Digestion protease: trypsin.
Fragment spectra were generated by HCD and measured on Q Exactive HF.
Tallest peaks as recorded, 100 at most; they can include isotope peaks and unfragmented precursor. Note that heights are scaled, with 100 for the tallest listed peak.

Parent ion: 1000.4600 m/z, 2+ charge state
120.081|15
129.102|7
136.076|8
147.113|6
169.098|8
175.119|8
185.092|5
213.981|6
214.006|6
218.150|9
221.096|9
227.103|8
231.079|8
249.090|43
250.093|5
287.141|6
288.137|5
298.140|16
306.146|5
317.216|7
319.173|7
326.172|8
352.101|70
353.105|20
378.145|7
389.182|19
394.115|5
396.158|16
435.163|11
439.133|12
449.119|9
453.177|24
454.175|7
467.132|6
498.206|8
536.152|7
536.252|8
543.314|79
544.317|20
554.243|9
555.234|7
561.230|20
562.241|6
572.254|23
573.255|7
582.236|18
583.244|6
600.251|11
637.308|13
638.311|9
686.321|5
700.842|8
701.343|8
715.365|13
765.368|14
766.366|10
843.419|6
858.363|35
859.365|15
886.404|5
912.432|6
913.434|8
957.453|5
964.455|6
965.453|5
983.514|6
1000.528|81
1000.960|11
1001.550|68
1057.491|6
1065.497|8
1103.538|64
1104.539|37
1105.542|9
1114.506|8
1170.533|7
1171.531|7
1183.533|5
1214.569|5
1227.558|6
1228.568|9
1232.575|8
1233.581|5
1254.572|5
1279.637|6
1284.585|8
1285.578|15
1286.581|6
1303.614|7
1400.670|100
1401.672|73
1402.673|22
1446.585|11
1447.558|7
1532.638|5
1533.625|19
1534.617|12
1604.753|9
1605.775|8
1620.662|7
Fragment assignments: 120.081 -> immonium F, 129.102 -> y1-H2O, 136.076 -> immonium Y, 147.113 -> y1, 169.098 -> int PA, 185.092 -> b2-CH4SO, 218.150 -> y2, 221.096 -> a2, 227.103 -> int EP, 231.079 -> b2-H2O, 249.090 -> b2, 250.093 -> b2 isotope, 288.137 -> int TFG-H2O, 298.140 -> int PAE, 306.146 -> int TFG, 317.216 -> y3, 326.172 -> int PEV, 378.145 -> b3-H2O, 389.182 -> b4-CH4SO, 396.158 -> b3, 435.163 -> b4-H2O, 453.177 -> b4, 536.252 -> b5-CH4SO, 543.314 -> y5, 544.317 -> y5 isotope, 561.230 -> int PYQGD, 572.254 -> a5, 573.255 -> a5 isotope, 582.236 -> b5-H2O, 583.244 -> b5-H2O isotope, 600.251 -> b5, 700.842 -> y13^2+, 701.343 -> y13^2+ isotope, 715.365 -> y7, 765.368 -> y14-H2O^2+, 843.419 -> y8, 1103.538 -> y10, 1104.539 -> y10 isotope, 1105.542 -> y10 2nd isotope, 1214.569 -> y11-H2O, 1232.575 -> y11, 1233.581 -> y11 isotope, 1285.578 -> b11, 1286.581 -> b11 isotope, 1303.614 -> y12, 1400.670 -> y13, 1401.672 -> y13 isotope, 1402.673 -> y13 2nd isotope, 1604.753 -> y15
Peptide call: M[+15.9949]TFGFPAEPYQGDPEVAK
Posterior probability: 99%
Modified residues: oxidation on M1; Calculated mass: 1998.9033 Da; Residues the ladder does not order: M1-T2, P9-Y10, G12-D13, P14-E15